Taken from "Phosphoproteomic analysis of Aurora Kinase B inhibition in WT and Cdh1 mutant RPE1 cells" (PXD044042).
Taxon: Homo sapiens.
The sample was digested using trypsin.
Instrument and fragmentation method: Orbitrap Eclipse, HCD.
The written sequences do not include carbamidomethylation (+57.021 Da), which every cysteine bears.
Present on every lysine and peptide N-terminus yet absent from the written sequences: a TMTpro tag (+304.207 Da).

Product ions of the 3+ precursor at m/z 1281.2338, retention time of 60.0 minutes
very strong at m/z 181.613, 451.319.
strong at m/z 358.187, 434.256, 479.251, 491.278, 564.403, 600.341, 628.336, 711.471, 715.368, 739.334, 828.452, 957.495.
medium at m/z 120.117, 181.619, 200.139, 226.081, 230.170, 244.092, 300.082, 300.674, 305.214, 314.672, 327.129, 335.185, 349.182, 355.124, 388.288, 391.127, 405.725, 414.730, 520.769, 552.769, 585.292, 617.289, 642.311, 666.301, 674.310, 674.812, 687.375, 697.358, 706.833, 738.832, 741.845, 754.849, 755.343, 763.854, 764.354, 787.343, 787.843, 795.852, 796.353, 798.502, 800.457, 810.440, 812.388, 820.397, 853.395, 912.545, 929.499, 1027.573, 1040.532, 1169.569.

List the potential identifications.
EGHSLEM[Oxidation]ENENLVENGADS[Phospho]DEDDNSFLK
Certainty: near certain
Could also be: n/a

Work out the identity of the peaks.
| m/z | ion |
|---|---|
| 451.319 | y1 |
| 564.403 | y2 |
| 711.471 | y3 |
| 798.502 | y4 |
| 912.545 | y5 |
| 1027.573 | y6 |
| 434.256 | b1 |
| 491.278 | b2 |
| 628.336 | b3 |
| 314.672 | b3 2+ |
| 715.368 | b4 |
| 358.187 | b4 2+ |
| 828.452 | b5 |
| 414.730 | b5 2+ |
| 957.495 | b6 |
| 479.251 | b6 2+ |
| 552.769 | b7 2+ |
| 617.289 | b8 2+ |
| 674.310 | b9 2+ |
| 738.832 | b10 2+ |
| 795.852 | b11 2+ |
| 697.358 | b4-H2O |
| 349.182 | b4-H2O 2+ |
| 810.440 | b5-H2O |
| 405.725 | b5-H2O 2+ |
| 1040.532 | b7-CH4SO |
| 1169.569 | b8-CH4SO |
| 787.343 | b11-NH3 2+ |
| 600.341 | a3 |
| 687.375 | a4 |
| 800.457 | a5 |
| 929.499 | a6 |
| 226.081 | EN-H2O internal |
| 244.092 | EN internal |
| 391.127 | M[Oxidation]EN internal |
| 305.214 | tag ion |
| 674.812 | b9 2+ 13C |
| 787.843 | b11-NH3 2+ 13C |
| 796.353 | b11 2+ 13C |

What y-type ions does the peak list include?
y1, y2, y3, y4, y5 and y6.